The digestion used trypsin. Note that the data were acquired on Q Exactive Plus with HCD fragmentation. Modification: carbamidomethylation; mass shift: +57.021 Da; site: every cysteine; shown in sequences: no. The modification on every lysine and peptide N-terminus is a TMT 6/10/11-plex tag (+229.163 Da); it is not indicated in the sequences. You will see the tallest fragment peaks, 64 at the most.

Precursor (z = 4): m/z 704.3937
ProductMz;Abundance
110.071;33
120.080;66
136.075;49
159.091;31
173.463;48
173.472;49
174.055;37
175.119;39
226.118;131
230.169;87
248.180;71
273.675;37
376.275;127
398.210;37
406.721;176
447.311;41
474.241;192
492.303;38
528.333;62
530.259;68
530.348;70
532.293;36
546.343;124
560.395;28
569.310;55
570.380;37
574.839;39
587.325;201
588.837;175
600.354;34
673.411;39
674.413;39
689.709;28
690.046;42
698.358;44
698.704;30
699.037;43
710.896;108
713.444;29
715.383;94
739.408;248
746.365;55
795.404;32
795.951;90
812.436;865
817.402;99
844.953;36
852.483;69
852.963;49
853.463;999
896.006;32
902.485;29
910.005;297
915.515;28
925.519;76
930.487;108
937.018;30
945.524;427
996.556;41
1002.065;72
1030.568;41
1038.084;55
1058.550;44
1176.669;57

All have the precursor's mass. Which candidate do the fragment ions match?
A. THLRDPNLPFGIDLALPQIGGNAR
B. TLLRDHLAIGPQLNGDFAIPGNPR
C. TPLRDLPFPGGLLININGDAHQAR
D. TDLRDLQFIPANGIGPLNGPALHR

A, namely THLRDPNLPFGIDLALPQIGGNAR.

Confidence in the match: very high
Peak labels: 175.119: y1, 474.241: y5, 587.325: y6, 715.383: y7, 812.436: y8, 406.721: y8++, 925.519: y9, 996.556: y10, 852.483: b5, 532.293: b7++, 1176.669: b8, 588.837: b8++, 710.896: b10++, 739.408: b11++, 795.951: b12++, 853.463: b13++, 569.310: b13+++, 910.005: b14++, 945.524: b15++, 1002.065: b16++, 698.358: y7-NH3, 795.404: y8-NH3, 398.210: y8-NH3++, 844.953: b13-NH3++, 937.018: b15-NH3++, 226.118: int PQ, 530.259: int PFGID, 110.071: imm H, 120.080: imm F, 230.169: intact tag